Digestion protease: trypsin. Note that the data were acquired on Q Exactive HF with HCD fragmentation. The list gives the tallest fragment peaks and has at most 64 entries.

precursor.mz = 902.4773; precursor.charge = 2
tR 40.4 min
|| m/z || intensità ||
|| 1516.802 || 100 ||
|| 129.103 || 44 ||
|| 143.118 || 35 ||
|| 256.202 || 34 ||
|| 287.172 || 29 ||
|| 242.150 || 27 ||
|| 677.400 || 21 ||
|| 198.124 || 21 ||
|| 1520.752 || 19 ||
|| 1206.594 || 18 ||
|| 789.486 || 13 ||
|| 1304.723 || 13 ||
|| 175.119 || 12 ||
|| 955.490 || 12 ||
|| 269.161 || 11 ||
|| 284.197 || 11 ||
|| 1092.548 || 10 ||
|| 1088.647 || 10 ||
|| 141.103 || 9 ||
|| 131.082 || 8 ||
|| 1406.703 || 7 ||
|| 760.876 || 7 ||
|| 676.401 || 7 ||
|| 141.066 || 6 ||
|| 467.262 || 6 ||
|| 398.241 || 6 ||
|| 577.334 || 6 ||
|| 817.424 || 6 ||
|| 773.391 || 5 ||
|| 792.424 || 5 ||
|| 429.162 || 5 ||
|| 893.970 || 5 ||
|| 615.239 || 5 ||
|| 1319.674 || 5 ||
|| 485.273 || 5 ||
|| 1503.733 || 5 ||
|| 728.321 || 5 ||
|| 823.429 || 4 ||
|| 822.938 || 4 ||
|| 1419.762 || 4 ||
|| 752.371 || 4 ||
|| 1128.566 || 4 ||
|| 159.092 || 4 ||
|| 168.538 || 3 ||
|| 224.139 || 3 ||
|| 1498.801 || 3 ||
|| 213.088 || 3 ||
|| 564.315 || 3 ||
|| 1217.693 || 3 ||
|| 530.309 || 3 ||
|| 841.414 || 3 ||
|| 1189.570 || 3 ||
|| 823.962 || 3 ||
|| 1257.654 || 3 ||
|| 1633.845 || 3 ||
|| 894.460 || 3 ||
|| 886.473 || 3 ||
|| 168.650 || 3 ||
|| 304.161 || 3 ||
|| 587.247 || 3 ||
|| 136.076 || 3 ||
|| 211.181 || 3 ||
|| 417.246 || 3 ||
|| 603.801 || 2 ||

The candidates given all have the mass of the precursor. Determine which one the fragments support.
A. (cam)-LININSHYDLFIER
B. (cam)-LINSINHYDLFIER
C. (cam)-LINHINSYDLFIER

Chosen: B ((cam)-LINSINHYDLFIER). The counts of b and y ions that match are 15 for A, 19 for B and 14 for C.

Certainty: 90%
Ions assigned: 136.076 -> imm. Y, 143.118 -> a1, 175.119 -> y1, 256.202 -> a2, 284.197 -> b2, 304.161 -> y2, 398.241 -> b3, 417.246 -> y3, 467.262 -> b4-18, 485.273 -> b4, 564.315 -> y4, 603.801 -> y9^2, 677.400 -> y5, 752.371 -> y12-17^2, 760.876 -> y12^2, 792.424 -> y6, 817.424 -> y13^2, 955.490 -> y7, 1092.548 -> y8, 1189.570 -> y9-17, 1206.594 -> y9, 1319.674 -> y10, 1406.703 -> y11, 1503.733 -> y12-17, 1520.752 -> y12, 1633.845 -> y13